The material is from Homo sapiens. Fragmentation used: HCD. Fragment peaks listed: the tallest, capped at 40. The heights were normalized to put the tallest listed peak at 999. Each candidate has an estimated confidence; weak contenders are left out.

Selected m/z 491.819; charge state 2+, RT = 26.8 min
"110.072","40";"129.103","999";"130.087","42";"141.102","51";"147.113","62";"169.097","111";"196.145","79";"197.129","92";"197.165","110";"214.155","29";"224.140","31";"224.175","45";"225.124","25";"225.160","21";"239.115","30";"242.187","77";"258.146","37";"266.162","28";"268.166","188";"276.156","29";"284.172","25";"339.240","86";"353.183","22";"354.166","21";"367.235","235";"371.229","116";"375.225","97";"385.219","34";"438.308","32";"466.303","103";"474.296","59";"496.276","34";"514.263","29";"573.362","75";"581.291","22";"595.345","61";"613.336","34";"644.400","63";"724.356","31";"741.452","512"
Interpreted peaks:
129.103 y1-H2O
741.452 y7
367.235 internal-PAVV
268.166 internal-PAV
371.229 y7^2
466.303 internal-PAVVV
375.225 y3
197.129 b4-NH3^2
339.240 b3
242.187 b2
573.362 y5
644.400 y6
147.113 y1
595.345 internal-PAVVVE
474.296 y4
224.175 b2-H2O
130.087 y1-NH3
258.146 y2-H2O
276.156 y2
225.160 b2-NH3
Leading candidate: KIPAVVVEK (very high)
Modifications: none
Backbone bonds with an ion: 7 of 8
Observed mass: 981.623 Da